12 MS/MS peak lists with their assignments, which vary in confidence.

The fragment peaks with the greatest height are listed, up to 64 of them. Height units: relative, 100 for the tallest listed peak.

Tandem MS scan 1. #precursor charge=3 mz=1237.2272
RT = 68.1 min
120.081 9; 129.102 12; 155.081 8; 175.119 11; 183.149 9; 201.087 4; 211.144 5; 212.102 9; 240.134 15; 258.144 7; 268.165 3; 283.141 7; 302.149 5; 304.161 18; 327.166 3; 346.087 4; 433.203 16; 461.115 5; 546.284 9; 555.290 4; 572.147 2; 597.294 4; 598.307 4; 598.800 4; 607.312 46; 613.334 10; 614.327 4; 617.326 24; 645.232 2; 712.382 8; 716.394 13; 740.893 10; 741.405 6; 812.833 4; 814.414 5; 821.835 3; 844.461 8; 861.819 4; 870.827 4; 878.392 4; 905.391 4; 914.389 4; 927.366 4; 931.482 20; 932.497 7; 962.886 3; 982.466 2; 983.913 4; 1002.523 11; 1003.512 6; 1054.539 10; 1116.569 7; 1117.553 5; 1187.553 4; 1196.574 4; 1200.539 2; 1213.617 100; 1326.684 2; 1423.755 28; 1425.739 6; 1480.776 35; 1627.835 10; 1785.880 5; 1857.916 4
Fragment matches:
120.081 F immonium
155.081 int(GP)
175.119 y1
183.149 int(PL-CO)
201.087 int(EA)
211.144 int(PL)
212.102 int(PN)
240.134 b2-H2O
258.144 b2
268.165 int(GPL)
283.141 int(PNA)
302.149 int(FGP)
304.161 y2
327.166 b3-H3PO4
346.087 int(DDD)
433.203 y3
461.115 int(DDDD)
546.284 y4
597.294 int(PNASQV)
598.307 y11-H2O++
598.800 y11-NH3++
607.312 y11++
617.326 y5
712.382 y13++
716.394 y6
740.893 y14++
814.414 y15++
821.835 b15-H3PO4++
844.461 y7
861.819 b15-H2O++
870.827 b15++
878.392 b16-H3PO4++
927.366 b16++
931.482 y8
962.886 b17++
1002.523 y9
1116.569 y10
1196.574 y11-NH3
1213.617 y11
1326.684 y12
1423.755 y13
1480.776 y14
1627.835 y15
First choice: EKS(ph)PTKEAEAEDDDDLAGTFGPLPNASQVALEER
Reliability: 75%
Close rivals: EKSPT(ph)KEAEAEDDDDLAGTFGPLPNASQVALEER [5%]

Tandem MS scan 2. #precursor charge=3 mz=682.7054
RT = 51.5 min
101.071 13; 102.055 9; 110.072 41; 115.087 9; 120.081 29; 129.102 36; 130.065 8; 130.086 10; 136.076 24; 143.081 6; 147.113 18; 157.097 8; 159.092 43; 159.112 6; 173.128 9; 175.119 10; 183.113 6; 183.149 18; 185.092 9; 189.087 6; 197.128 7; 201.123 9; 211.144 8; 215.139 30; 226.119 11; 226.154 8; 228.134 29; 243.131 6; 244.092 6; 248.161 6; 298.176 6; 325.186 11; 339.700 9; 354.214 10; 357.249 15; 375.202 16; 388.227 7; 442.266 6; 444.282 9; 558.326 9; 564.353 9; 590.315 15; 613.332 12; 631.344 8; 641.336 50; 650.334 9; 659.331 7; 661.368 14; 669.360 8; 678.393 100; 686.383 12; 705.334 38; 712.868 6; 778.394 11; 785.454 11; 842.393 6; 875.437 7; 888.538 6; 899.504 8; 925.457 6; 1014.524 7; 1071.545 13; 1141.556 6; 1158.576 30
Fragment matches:
101.071 Q immonium
129.102 y1-H2O
130.086 y1-NH3
147.113 y1
226.154 b2
298.176 int(PLS)
325.186 int(PLN)
339.700 b6++
354.214 b3
357.249 y3
388.227 b7++
444.282 y4
558.326 y5
564.353 b5
661.368 b6-NH3
669.360 y6-NH3
678.393 b6
686.383 y6
785.454 y7
888.538 b8
899.504 y8
1014.524 y9
1071.545 y10
1141.556 y11-NH3
1158.576 y11
First choice: KPQPLNPLSGN(deam)NVQNSPLK
Reliability: 85%
Close rivals: KPQPLNPLSGNN(deam)VQNSPLK [15%]
Source protein: LD01527p (ssp3, Q9VJ35); Protein positions: 429-447

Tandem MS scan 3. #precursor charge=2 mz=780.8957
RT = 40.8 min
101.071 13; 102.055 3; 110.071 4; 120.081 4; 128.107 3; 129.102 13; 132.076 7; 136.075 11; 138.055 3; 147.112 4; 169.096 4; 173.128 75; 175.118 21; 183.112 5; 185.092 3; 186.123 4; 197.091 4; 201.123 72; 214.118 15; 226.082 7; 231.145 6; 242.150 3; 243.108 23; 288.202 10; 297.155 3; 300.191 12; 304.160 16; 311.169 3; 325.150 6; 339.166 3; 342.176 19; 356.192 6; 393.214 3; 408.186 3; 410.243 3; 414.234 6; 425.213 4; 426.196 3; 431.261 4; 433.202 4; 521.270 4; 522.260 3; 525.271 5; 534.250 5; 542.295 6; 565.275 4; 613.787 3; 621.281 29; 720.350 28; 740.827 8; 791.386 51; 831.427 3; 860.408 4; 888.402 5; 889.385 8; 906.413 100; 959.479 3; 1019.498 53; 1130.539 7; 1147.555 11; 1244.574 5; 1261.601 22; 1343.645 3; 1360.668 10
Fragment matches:
101.071 Q immonium
102.055 E immonium
173.128 a2
175.118 y1
183.112 b2-H2O
186.123 int(VN-CO)
201.123 b2
214.118 int(VN)
242.150 int(QL)
243.108 int(NQ)
300.191 b3
304.160 y2
342.176 int(VNQ)
356.192 int(NQL)
414.234 b4
433.202 y3
534.250 y4
542.295 b5
565.275 y10-H2O++
621.281 y5
720.350 y6
791.386 y7
888.402 y8-H2O
889.385 y8-NH3
906.413 y8
1019.498 y9
1130.539 y10-NH3
1147.555 y10
1244.574 y11-NH3
1261.601 y11
1343.645 y12-NH3
1360.668 y12
First choice: TVVNQLN(deam)AVSTEER
Reliability: 99%
Close rivals: none
Source protein: AT02348p (UQCR-C2, Q9VV75); Protein positions: 150-163

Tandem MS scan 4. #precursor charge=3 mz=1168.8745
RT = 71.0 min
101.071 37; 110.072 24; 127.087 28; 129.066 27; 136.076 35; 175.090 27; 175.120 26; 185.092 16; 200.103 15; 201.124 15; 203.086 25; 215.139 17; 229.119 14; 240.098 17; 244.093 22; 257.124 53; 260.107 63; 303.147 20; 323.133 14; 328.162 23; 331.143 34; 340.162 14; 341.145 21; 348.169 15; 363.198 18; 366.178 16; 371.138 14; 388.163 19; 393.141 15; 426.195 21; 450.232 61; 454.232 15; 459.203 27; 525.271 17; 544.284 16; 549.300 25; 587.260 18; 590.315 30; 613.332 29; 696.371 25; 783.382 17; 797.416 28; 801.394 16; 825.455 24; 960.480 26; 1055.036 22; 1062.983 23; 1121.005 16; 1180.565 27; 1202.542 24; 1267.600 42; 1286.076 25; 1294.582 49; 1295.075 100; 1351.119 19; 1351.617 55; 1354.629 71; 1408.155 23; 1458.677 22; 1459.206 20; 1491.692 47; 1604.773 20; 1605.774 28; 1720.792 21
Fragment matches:
101.071 Q immonium
110.072 H immonium
129.066 int(GA)
136.076 Y immonium
175.090 a2
175.120 y1
200.103 int(AQ)
201.124 int(DL-CO)
203.086 b2
215.139 int(TL)
229.119 int(DL)
244.093 int(QD)
257.124 int(QQ)
260.107 b3
303.147 a4
328.162 int(AQQ)
331.143 b4
363.198 y3
366.178 int(DLH)
388.163 int(MGAQ)
450.232 y4
459.203 b5
549.300 y5
587.260 b6
696.371 y6
783.382 b8-H2O
797.416 y7
801.394 b8
960.480 y8
1121.005 y19++
1180.565 y10
1267.600 y11
1295.075 y22++
1351.617 y23++
1354.629 y12
1408.155 y24++
1458.677 y25++
1491.692 y13
1604.773 y14
1605.774 y14 iso1
First choice: AMGAQQTLIGQYDN(deam)YQDLHSSGYYTFVSTSR at M+2
Reliability: 40%
Close rivals: AMGAQQTLIGQYDNYQDLHSSGYYTFVSTSR at M+3 [30%]; AMGAQQTLIGQ(deam)YDNYQDLHSSGYYTFVSTSR at M+2 [10%]; AMGAQQTLIGQYDNYQ(deam)DLHSSGYYTFVSTSR at M+2 [10%]

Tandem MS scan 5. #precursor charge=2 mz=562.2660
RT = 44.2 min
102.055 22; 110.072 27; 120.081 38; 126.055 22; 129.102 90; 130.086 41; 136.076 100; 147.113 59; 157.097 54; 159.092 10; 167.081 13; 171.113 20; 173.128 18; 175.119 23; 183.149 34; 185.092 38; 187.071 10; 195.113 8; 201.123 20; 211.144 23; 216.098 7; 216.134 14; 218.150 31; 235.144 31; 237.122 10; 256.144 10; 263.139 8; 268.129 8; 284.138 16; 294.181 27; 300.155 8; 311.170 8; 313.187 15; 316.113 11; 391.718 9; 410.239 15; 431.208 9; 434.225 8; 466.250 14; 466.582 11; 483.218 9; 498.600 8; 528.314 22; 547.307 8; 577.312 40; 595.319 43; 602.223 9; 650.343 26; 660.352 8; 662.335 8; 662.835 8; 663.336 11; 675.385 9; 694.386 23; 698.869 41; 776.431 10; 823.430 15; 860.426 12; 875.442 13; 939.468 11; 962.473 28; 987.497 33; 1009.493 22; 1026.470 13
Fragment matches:
120.081 F immonium
129.102 y1-H2O
130.086 y1-NH3
147.113 y1
157.097 a2
159.092 W immonium
167.081 b2-H2O
185.092 b2
268.129 b3-H2O
294.181 y2
431.208 int(PWF)
483.218 b5-CH4SO
577.312 y4
660.352 y5-CH4SO
875.442 y7-CH4SO
962.473 y8-CH4SO
1026.470 y8
First choice: PSTNM(ox)PWFK
Reliability: 99%
Close rivals: none
Source protein: Elongation factor 1-alpha 1 (eEF1alpha1, P08736); Protein positions: 204-212; Peptide ends: one end was not made by the enzyme

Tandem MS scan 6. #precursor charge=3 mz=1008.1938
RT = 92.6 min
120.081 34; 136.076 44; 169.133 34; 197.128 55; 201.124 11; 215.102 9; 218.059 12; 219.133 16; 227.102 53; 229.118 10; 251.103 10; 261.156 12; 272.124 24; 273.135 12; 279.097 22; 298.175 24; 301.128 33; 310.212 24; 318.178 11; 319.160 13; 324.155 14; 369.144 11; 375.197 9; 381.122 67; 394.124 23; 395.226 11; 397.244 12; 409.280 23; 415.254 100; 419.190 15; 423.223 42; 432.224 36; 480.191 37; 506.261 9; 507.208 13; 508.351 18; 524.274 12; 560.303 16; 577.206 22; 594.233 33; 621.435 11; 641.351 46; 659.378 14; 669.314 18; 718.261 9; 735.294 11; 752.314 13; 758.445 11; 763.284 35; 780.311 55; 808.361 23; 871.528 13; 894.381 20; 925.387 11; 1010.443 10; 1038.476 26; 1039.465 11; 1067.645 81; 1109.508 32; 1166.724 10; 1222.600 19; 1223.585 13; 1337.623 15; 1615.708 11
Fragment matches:
136.076 Y immonium
215.102 b2
310.212 int(PVL)
319.160 y3
394.124 int(DYD)
409.280 int(VPVL)
507.208 int(LDYD)
508.351 int(PVLVV)
560.303 y5
621.435 int(PVLVVL)
659.378 y6
669.314 b12++
758.445 y7
808.361 b14++
871.528 y8
925.387 b8
1038.476 b9
1067.645 y10
1109.508 b10
1166.724 y11
1222.600 b11
1337.623 b12
1615.708 b14
First choice: VDIDEHSELALDYDVAAVPVLVVLQN(deam)GK
Reliability: 90%
Close rivals: none
Source protein: GEO01508p1 (Dmel\CG8993, Q9W022); Protein positions: 89-116

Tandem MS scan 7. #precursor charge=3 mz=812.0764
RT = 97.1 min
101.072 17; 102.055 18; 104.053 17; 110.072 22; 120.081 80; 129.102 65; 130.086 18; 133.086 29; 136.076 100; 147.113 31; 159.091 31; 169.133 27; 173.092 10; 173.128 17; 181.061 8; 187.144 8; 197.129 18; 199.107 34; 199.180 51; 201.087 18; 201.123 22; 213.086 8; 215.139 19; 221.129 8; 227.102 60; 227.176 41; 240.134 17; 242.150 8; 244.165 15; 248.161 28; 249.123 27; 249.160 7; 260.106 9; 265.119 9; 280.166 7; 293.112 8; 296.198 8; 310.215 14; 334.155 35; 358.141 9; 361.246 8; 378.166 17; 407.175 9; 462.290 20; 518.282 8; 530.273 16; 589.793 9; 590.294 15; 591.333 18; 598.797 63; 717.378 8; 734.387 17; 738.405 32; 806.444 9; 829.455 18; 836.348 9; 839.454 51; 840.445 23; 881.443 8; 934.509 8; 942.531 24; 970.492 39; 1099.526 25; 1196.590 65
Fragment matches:
101.072 Q immonium
102.055 E immonium
104.053 M immonium
120.081 F immonium
129.102 y1-H2O
130.086 y1-NH3
147.113 y1
173.092 int(AE-CO)
187.144 int(LT-CO)
197.129 int(LT-H2O)
199.107 int(PE-CO)
199.180 a2
201.087 int(AE)
215.139 int(LT)
221.129 int(TF-CO)
227.102 int(PE)
227.176 b2
242.150 int(QL)
248.161 y2
249.123 int(TF)
310.215 b3-H2O
358.141 int(PEM)
361.246 y3
378.166 int(TFE)
462.290 y4
589.793 y10-H2O++
590.294 y10-H2O++ iso1
591.333 y5
598.797 y10++
738.405 y6
839.454 y7
934.509 b8
970.492 y8
1099.526 y9
1196.590 y10
First choice: LLTFM(ox)QLAESSPEMTFETLTK at M+1
Reliability: 90%
Close rivals: none
Source protein: Eukaryotic translation initiation factor 3 subunit M (eIF3m, Q7JVI3); Protein positions: 280-300

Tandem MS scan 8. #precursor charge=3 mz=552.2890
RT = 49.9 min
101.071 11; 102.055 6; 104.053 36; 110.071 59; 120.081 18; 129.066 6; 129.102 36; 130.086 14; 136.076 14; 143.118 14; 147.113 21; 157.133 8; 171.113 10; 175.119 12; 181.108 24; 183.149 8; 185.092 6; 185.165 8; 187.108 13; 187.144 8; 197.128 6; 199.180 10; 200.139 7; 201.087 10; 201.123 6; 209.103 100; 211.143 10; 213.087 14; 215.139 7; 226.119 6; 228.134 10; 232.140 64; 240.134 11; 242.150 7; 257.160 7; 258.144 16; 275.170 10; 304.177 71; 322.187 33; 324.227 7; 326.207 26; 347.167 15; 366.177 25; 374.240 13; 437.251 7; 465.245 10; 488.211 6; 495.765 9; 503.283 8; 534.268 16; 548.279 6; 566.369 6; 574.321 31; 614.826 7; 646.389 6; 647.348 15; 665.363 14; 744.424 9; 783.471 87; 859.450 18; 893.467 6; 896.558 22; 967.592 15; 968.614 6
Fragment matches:
101.071 Q immonium
102.055 E immonium
104.053 M immonium
110.071 H immonium
129.102 y1-H2O
130.086 y1-NH3
147.113 y1
201.123 a2
242.150 int(GIA)
257.160 y2-H2O
258.144 y2-NH3
275.170 y2
366.177 b3
374.240 y3
437.251 a4
465.245 b4
503.283 y4
534.268 b5-H2O
574.321 y5
647.348 b6-H2O
665.363 b6
744.424 y7
859.450 y8
First choice: VEHVSIMN(deam)GIAEVQK
Reliability: 99%
Close rivals: none
Source protein: Kinesin light chain (Klc, P46824); Protein positions: 25-39

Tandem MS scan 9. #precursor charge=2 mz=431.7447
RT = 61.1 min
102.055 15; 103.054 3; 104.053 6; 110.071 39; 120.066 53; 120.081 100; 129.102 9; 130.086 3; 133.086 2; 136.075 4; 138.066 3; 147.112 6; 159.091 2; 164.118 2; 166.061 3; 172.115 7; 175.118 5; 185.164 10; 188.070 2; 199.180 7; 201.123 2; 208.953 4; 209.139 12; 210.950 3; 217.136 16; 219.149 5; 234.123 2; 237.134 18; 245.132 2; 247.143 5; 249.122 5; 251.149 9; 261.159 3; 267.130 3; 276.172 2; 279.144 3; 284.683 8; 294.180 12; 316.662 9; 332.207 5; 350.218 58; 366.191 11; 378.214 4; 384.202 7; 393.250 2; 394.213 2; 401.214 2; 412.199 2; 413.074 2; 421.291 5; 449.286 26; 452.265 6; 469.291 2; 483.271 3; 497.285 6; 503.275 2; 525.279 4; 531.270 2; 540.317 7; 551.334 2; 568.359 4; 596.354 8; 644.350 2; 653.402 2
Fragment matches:
102.055 y1-H2O
110.071 H immonium
120.066 y1
120.081 F immonium
185.164 a2
209.139 int(HV-CO)
219.149 int(VF-CO)
237.134 int(HV)
247.143 int(VF)
249.122 y2-H2O
251.149 int(IH)
267.130 y2
316.662 y5-H2O++
332.207 b3-H2O
350.218 b3
384.202 int(HVF)
394.213 int(VFF)
421.291 a4
449.286 b4
497.285 int(IHVF)
531.270 int(HVFF)
568.359 a5
596.354 b5
First choice: VIHVFFT
Reliability: 75%
Close rivals: none

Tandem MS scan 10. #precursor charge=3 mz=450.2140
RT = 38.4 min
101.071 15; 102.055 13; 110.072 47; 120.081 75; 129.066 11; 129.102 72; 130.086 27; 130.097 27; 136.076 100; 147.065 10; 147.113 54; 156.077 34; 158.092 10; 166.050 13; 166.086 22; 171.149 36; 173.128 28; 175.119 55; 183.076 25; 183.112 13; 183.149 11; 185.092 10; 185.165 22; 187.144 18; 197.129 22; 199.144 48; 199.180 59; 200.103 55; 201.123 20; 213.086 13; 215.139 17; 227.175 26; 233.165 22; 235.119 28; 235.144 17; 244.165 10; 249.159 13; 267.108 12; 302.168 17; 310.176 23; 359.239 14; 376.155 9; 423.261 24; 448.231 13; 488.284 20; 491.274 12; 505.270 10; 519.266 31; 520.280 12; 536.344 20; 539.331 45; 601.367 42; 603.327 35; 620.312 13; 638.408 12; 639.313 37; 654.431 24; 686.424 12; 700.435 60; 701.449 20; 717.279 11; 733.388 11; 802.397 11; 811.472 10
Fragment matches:
102.055 E immonium
110.072 H immonium
136.076 Y immonium
156.077 y1
235.119 b2
267.108 y2-H2O
448.231 b4
491.274 a5
519.266 b5
717.279 y6
First choice: PHVNALPDGYEH
Reliability: 60%
Close rivals: none

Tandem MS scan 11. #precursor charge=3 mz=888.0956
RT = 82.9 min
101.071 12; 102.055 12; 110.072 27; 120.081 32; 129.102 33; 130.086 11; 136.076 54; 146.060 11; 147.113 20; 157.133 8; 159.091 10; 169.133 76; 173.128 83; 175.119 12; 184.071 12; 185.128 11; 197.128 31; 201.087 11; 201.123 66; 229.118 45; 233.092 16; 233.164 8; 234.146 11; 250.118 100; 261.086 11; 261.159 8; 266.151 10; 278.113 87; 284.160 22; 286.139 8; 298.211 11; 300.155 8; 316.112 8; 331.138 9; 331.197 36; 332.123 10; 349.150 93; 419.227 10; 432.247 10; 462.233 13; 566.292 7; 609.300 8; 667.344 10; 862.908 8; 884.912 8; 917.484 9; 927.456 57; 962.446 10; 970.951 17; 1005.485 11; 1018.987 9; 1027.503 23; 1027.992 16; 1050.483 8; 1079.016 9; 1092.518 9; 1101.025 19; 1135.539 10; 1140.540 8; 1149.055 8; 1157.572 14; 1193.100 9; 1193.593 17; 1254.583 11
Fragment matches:
101.071 Q immonium
102.055 E immonium
120.081 F immonium
129.102 y1-H2O
130.086 y1-NH3
136.076 Y immonium
147.113 y1
157.133 int(AL-CO)
173.128 int(TV-CO)
185.128 int(AL)
201.123 int(TV)
233.164 int(LF-CO)
234.146 y2
250.118 a2
261.086 b2-NH3
261.159 int(LF)
278.113 b2
286.139 int(VGE)
331.138 b3-H2O
331.197 y3
332.123 b3-NH3
349.150 b3
432.247 y4
462.233 b4
609.300 b5
917.484 y9
962.446 y19-NH3++
970.951 y19++
1018.987 y20-NH3++
1027.503 y20++
1092.518 y21-NH3++
1101.025 y21++
1149.055 y22-NH3++
1157.572 y22++
1193.100 y23++
1193.593 y23++ iso1
First choice: NYALFIGDTVLVGEQSPASVMTPSK and a calcium ion in place of two protons (+37.947 Da), position not fixed by the fragments
Reliability: 40%
Close rivals: none

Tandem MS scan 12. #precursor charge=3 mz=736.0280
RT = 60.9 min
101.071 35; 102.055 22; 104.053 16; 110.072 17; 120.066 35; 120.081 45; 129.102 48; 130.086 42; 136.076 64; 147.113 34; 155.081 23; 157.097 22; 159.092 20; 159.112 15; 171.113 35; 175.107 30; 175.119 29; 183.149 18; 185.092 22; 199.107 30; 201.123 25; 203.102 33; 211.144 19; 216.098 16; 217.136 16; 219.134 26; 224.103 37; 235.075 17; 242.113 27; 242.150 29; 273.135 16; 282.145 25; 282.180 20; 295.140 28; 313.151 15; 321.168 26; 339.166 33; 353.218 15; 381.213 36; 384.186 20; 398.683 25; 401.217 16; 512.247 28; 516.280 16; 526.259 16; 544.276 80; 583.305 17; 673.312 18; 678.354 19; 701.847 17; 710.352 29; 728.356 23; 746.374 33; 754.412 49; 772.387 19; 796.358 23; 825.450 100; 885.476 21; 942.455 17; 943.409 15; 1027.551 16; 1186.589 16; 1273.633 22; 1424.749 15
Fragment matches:
101.071 Q immonium
102.055 y1-H2O
104.053 M immonium
120.066 y1
136.076 Y immonium
175.107 a2
185.092 b2-H2O
201.123 y2-H2O
203.102 b2
216.098 int(GSA)
219.134 y2
224.103 int(PGS-H2O)
242.113 int(PGS)
282.145 b3-H2O
282.180 int(PLA)
313.151 int(APGS)
381.213 int(PPSV)
384.186 int(PGSAA)
512.247 int(PGSAAQ)
544.276 int(PPSVY)
583.305 b6
728.356 b7-H2O
746.374 b7
796.358 y7
1027.551 b10
First choice: TTPPSVYPLAPGSAAQTNSM(ox)VT
Reliability: 65%
Close rivals: TTPPSVYPLAP(ox)GSAAQTNSMVT [25%]

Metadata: The biological source of the sample is Drosophila melanogaster. The protease used was trypsin. Peptides were fragmented with HCD and the spectra were recorded on Q Exactive.